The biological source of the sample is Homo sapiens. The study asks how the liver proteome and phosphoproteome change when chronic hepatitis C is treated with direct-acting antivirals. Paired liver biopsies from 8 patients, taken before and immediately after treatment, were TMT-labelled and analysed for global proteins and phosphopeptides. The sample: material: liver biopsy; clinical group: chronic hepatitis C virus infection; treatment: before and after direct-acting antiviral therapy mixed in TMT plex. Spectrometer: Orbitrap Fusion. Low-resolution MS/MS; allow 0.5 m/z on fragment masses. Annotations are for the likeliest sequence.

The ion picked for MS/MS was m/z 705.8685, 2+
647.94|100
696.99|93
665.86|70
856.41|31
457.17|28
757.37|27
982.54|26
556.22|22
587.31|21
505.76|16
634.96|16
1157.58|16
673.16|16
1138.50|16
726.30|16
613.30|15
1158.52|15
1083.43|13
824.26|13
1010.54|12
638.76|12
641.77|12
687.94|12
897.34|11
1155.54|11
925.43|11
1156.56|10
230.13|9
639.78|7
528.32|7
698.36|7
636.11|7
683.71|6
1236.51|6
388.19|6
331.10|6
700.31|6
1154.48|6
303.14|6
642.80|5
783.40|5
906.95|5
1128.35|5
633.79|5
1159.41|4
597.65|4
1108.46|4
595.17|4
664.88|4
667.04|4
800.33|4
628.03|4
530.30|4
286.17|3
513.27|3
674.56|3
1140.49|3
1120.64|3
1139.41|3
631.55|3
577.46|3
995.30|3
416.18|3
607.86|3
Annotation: 286.17 = y2-NH3; 331.10 = b1; 388.19 = b2; 416.18 = y3; 457.17 = b3-H3PO4; 513.27 = y4-NH3; 530.30 = y4; 556.22 = b4-H3PO4; 587.31 = y5; 613.30 = b5-H3PO4; 696.99 = precursor-H2O 2+; 700.31 = y6; 726.30 = b6-H3PO4; 757.37 = y7; 783.40 = b7-H3PO4; 824.26 = b6; 856.41 = y8; 897.34 = b8-H3PO4; 925.43 = y9-H3PO4; 982.54 = y10-H3PO4; 995.30 = b8; 1010.54 = b9-H3PO4; 1108.46 = b9; 1138.50 = b10-H3PO4; 1139.41 = b10-H3PO4 iso1; 1236.51 = b10
ID: [TMT6plex]-TGS[Phospho]VGIGNLQR
Reliability: confident
Elemental formula: C53[13C]4H101N17[15N]O21P | Explained intensity: 47% | Backbone bonds with an ion: 10 of 10 | Protein match: Plakophilin-4 (PKP4, Q99569) | Species: Homo sapiens | Stretches of unproven order: none